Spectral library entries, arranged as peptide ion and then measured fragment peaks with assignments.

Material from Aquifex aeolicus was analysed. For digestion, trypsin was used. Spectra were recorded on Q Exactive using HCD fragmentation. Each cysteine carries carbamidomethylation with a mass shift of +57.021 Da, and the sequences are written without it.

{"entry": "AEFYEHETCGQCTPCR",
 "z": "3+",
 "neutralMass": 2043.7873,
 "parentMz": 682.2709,
 "peaks": {"155.081": 30, "173.092": [100, "a2"], "175.118": [18, "y1"], "201.087": [82, "b2"], "216.603": [28, "y3++"], "229.610": 14, "239.095": 14, "244.165": 56, "267.108": [17, "int. EH"], "283.143": 17, "359.029": 27, "412.260": 17, "429.090": 33, "432.202": [85, "y3"], "533.251": [53, "y4"], "535.675": 15, "665.828": 16, "684.399": 14, "693.276": [95, "y5"], "695.275": 22, "703.271": [25, "y11++"], "757.770": 18, "878.355": [32, "y7"], "914.864": 22, "922.861": [28, "y14++"], "923.366": [44, "y14++ isotope"], "1119.467": 26, "1120.459": 33, "1268.479": [19, "y10"], "1436.767": 18, "1652.643": 22}}
Estimated confidence: 99%

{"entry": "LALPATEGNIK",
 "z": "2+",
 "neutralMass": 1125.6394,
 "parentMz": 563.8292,
 "peaks": {"157.097": 11, "157.133": [16, "a2"], "169.098": [6, "int. PA"], "173.128": 4, "175.119": 6, "183.149": [10, "int. LP-CO"], "185.092": 10, "185.128": [54, "b2"], "195.076": 2, "199.108": 2, "201.123": 3, "204.134": 5, "211.145": [7, "int. LP"], "212.104": 2, "215.139": 2, "243.134": 3, "246.155": 2, "253.191": 3, "280.165": 2, "298.175": 4, "298.212": [5, "b3"], "301.187": 43, "303.145": 3, "320.171": 2, "340.186": 3, "373.210": 3, "406.220": [10, "y8-H2O++"], "414.270": 5, "415.224": [59, "y8++"], "417.244": 3, "427.219": 4, "431.261": [8, "y4"], "435.232": 3, "471.766": [7, "y9++"], "472.326": 3, "507.289": [4, "y10++"], "519.797": 5, "553.226": 3, "560.306": [4, "y5"], "560.797": 2, "561.292": 2, "570.253": [6, "int. PATEGN"], "570.362": 4, "601.368": 9, "649.296": 3, "655.339": 3, "661.351": [20, "y6"], "683.332": 7, "699.404": 6, "700.418": 4, "712.356": 4, "714.377": [3, "y7-H2O"], "726.379": 3, "732.389": [19, "y7"], "787.465": 10, "811.435": [5, "y8-H2O"], "812.421": [3, "y8-NH3"], "813.428": 5, "828.445": 11, "829.441": [100, "y8"], "916.513": 3, "941.525": 7, "942.529": [9, "y9"], "1013.565": [4, "y10"]}}
Estimated confidence: 99%